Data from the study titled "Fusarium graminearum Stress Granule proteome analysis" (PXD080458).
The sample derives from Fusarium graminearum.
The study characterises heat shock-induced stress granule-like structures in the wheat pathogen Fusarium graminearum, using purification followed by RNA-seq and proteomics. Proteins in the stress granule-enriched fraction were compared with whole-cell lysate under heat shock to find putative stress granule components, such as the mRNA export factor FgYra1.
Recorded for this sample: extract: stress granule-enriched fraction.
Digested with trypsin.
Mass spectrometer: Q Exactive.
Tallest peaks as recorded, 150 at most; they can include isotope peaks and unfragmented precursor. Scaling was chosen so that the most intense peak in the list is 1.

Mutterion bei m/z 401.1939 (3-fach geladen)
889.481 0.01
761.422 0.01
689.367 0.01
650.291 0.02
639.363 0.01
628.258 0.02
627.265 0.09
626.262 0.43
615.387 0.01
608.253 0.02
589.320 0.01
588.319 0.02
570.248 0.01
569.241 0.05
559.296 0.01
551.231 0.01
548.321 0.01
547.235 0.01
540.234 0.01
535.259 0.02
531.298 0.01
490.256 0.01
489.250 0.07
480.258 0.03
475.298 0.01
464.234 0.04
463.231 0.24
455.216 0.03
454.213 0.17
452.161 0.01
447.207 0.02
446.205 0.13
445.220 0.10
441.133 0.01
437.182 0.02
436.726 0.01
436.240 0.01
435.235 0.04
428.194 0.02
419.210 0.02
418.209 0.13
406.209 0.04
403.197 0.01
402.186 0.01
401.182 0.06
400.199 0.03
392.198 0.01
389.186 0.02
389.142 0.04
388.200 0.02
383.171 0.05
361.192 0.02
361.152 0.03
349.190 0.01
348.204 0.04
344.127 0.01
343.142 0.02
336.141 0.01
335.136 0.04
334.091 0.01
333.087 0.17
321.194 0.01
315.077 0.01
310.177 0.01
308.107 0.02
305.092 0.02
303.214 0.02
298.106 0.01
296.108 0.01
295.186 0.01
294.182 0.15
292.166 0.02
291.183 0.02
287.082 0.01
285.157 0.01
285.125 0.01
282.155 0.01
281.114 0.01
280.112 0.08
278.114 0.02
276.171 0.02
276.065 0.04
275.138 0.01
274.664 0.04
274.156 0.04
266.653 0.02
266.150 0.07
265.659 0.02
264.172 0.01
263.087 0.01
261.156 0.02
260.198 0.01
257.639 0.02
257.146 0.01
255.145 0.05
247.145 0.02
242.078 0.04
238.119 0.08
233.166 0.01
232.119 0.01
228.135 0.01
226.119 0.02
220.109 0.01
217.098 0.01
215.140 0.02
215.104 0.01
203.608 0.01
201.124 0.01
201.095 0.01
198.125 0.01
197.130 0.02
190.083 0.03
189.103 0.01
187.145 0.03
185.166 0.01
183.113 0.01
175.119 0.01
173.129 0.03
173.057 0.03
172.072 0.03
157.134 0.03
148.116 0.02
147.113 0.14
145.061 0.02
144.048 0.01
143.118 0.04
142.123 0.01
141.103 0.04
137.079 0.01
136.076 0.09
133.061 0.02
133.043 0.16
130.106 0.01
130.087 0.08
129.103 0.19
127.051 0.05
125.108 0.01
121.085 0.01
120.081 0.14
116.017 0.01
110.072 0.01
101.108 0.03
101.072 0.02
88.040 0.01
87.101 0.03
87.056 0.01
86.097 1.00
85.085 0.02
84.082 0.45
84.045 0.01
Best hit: KYNGIGDC(+57.02)FK
Confidence: 0.99
Could also be: none found
PTMs: carbamidomethylation on C8 | Chemical formula: C53H80N14O16S | Calculated mass: 1200.5597 Da | Mass error: +0.1 ppm | Matched intensity: 71% | Backbone bonds with an ion: 8 of 9 | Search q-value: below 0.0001 | Protein: ADP/ATP translocase (FUG_LOCUS355984, A0A2H3FKN8) | Species: Gibberella zeae | Order taken from the database: K1-Y2
Ions assigned:
147.113 → y1
294.182 → y2
454.213 → y3
569.241 → y4
285.125 → y4^2
626.262 → y5
292.166 → b2
406.209 → b3
203.608 → b3^2
463.231 → b4
232.119 → b4^2
129.103 → y1-H2O
130.087 → y1-NH3
276.171 → y2-H2O
437.182 → y3-NH3
551.231 → y4-H2O
608.253 → y5-H2O
274.156 → b2-H2O
275.138 → b2-NH3
388.200 → b3-H2O
389.186 → b3-NH3
445.220 → b4-H2O
446.205 → b4-NH3
101.108 → a1
264.172 → a2
435.235 → a4
145.061 → int GD-CO
172.072 → int NG
173.057 → int GD
228.135 → int GIG
276.065 → int DC(+57.02)
278.114 → int YN
280.112 → int C(+57.02)F-CO
285.157 → int NGI
308.107 → int C(+57.02)F
333.087 → int GDC(+57.02)
335.136 → int YNG
84.082 → Imm-K-NH3
86.097 → Imm-L/I
87.056 → Imm-N
88.040 → Imm-D
120.081 → Imm-F
133.043 → Imm-C(cam)
136.076 → Imm-Y
85.085 → Imm-K-NH3 M+1
87.101 → Imm-L/I M+1
121.085 → Imm-F M+1
130.106 → y1-H2O M+1
137.079 → Imm-Y M+1
148.116 → y1 M+1
281.114 → int C(+57.02)F-CO M+1
295.186 → y2 M+1
334.091 → int GDC(+57.02) M+1
336.141 → int YNG M+1
436.240 → a4 M+1
447.207 → b4-NH3 M+1
455.216 → y3 M+1
464.234 → b4 M+1
570.248 → y4 M+1
627.265 → y5 M+1
Another precursor seems to contribute: LTVPMNK, 2+, precursor 401.73. Ions: b2 215.140, y2 261.156, y3 392.198, y4 489.250, y5 588.319, y6 689.367